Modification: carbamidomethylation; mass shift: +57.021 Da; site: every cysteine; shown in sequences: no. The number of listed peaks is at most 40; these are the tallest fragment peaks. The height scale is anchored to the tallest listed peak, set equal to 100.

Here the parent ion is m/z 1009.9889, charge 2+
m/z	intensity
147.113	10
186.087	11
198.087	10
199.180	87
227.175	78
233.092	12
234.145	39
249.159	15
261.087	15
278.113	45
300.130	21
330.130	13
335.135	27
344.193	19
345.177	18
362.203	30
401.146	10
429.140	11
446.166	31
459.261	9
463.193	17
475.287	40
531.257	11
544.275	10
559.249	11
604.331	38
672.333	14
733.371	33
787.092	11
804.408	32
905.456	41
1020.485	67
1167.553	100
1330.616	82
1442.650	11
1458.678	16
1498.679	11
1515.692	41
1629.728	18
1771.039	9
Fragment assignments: 147.113: y1 +K | 234.145: y2 +S | 362.203: y3 +Q | 475.287: y4 +L | 604.331: y5 +E | 733.371: y6 +E | 804.408: y7 +A | 905.456: y8 +T | 1020.485: y9 +D | 1167.553: y10 +F | 1330.616: y11 +Y | 1458.678: y12 +Q | 1515.692: y13 +G | 1629.728: y14 +N | 227.175: b2 +LL | 344.193: y3-H2O | 345.177: y3-NH3 | 1498.679: y13-NH3 | 544.275: b5-NH3 | 672.333: b6-NH3 | 199.180: a2 | 186.087: internal GQ | 278.113: internal YN | 300.130: internal NGQ | 330.130: internal AEE | 335.135: internal YNG | 463.193: internal YNGQ
Proposed sequence: LLYNGQYFDTAEELQSK, 0.99
Modified residues: none
Molecular formula: C91H135N21O31
Mass error: -0.0 ppm
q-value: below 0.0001
From protein: Amine oxidase (aoc2, A0A8C4DNA7)
Precursor neutral mass: 2017.963 Da
Residues whose order the peaks leave open: none

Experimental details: The sample analysed here came from Dicentrarchus labrax. Experimental condition: material: liver; time: 85 days of feeding. Protease used: trypsin. Spectrometer: Q Exactive.